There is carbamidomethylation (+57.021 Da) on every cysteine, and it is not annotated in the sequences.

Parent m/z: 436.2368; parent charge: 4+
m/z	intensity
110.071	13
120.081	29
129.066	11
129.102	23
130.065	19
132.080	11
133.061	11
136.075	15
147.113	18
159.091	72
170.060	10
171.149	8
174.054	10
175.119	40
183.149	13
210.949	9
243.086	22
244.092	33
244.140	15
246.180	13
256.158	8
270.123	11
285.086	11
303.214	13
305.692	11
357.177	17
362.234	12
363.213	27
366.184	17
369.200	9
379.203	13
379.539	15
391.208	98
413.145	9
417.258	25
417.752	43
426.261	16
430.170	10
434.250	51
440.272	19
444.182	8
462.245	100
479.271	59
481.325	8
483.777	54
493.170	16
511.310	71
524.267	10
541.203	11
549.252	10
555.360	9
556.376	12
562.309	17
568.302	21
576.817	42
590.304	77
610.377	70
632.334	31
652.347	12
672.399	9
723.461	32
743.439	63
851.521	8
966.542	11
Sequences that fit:
#1 RSFAQWDQLVAHKR 0.99
Modifications: none | Matched intensity: 67% | From protein: DNA-binding protein REPIN1 (REPIN1, Q9BWE0) | Observed mass: 1740.918 Da
Peak identities:
110.071	13	H immonium
120.081	29	F immonium
129.066	11	unassigned
129.102	23	unassigned
130.065	19	unassigned
132.080	11	unassigned
133.061	11	unassigned
136.075	15	unassigned
147.113	18	unassigned
159.091	72	W immonium
170.060	10	unassigned
171.149	8	unassigned
174.054	10	unassigned
175.119	40	y1
183.149	13	unassigned
210.949	9	unassigned
243.086	22	unassigned
244.092	33	DQ internal
244.140	15	b2
246.180	13	unassigned
256.158	8	y4^2
270.123	11	unassigned
285.086	11	unassigned
303.214	13	y2
305.692	11	y5^2
357.177	17	DQL internal
362.234	12	y6^2
363.213	27	a3
366.184	17	unassigned
369.200	9	unassigned
379.203	13	unassigned
379.539	15	unassigned
391.208	98	b3
413.145	9	unassigned
417.258	25	unassigned
417.752	43	y7-NH3^2
426.261	16	y7^2
430.170	10	QWD internal
434.250	51	a4
440.272	19	y3
444.182	8	unassigned
462.245	100	b4
479.271	59	unassigned
481.325	8	unassigned
483.777	54	y8^2
493.170	16	unassigned
511.310	71	y4
524.267	10	unassigned
541.203	11	unassigned
549.252	10	unassigned
555.360	9	unassigned
556.376	12	unassigned
562.309	17	a5
568.302	21	y9-NH3^2
576.817	42	y9^2
590.304	77	b5
610.377	70	y5
632.334	31	y10-NH3^2
652.347	12	unassigned
672.399	9	unassigned
723.461	32	y6
743.439	63	unassigned
851.521	8	y7
966.542	11	y8

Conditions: Sample species: Homo sapiens. Fragmentation by HCD.